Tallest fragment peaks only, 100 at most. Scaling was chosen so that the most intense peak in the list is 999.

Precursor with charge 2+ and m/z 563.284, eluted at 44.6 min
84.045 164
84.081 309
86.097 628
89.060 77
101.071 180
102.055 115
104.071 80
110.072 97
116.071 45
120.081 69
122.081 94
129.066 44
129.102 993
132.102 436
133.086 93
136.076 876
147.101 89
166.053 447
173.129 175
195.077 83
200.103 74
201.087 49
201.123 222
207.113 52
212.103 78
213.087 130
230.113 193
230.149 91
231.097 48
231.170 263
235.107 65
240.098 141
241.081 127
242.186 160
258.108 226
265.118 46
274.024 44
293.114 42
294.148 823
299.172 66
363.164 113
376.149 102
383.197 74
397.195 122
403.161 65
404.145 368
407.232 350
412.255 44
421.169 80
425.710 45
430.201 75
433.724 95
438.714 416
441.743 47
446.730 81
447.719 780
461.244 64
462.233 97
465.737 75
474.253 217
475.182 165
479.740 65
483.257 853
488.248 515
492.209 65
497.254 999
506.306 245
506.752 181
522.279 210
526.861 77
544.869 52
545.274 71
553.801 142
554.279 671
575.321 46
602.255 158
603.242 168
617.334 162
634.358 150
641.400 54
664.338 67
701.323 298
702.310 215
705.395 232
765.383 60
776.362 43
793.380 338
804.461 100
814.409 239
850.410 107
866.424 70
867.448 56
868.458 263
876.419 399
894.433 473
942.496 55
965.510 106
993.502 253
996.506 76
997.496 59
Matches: {"QEYAQVIKM(+15.99)": "near certain, 99%"}
Modifications: oxidation on M9
Formula: C49H80N12O16S
Theoretical neutral mass: 1124.5536 Da
Matched intensity: 43%
Cleavages seen: 7 of 8
Residues whose order the peaks leave open: Q5-V6
Matched peaks: imm(E-H2O) 84.045, imm(K-NH3) 84.081, imm(L/I) 86.097, a1 101.071, imm(E) 102.055, imm(Y) 136.076, y1 166.053, a2 230.113, y2-CH4SO 230.149, b2-H2O 240.098, b2-NH3 241.081, b2 258.108, y2 294.148, internal-AQV 299.172, internal-YAQ 363.164, b3-H2O 403.161, b3-NH3 404.145, y3 407.232, internal-AQVI 412.255, b3 421.169, internal-YAQV 462.233, b4-NH3 475.182, b4 492.209, prec-H2O++ 554.279, b5-H2O 602.255, b5-NH3 603.242, y5-NH3 617.334, y5 634.358, y6-CH4SO 641.400, b6-H2O 701.323, b6-NH3 702.310, y6 705.395, y7-CH4SO 804.461, b7-H2O 814.409, y7 868.458, b8-H2O 942.496, y8 997.496
Probable second peptide in the scan: KERSYETVL (2+), giving y1 132.102, y2 231.170, b5 664.338, b6 793.380, b7 894.433, b8 993.502

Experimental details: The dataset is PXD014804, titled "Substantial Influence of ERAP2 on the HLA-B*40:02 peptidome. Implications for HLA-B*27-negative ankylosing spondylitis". The sample under study is from Homo sapiens. Sample details: strain: HMy2.C1R transfected with HLA-B*40:02; material: B lymphoblastoid cells; extract: HLA class I-bound peptides (W6/32 immunoaffinity, acid elution). The spectra come from peptides that were not subjected to protease digestion. For these measurements the instrument was Q Exactive and fragmentation was done by HCD.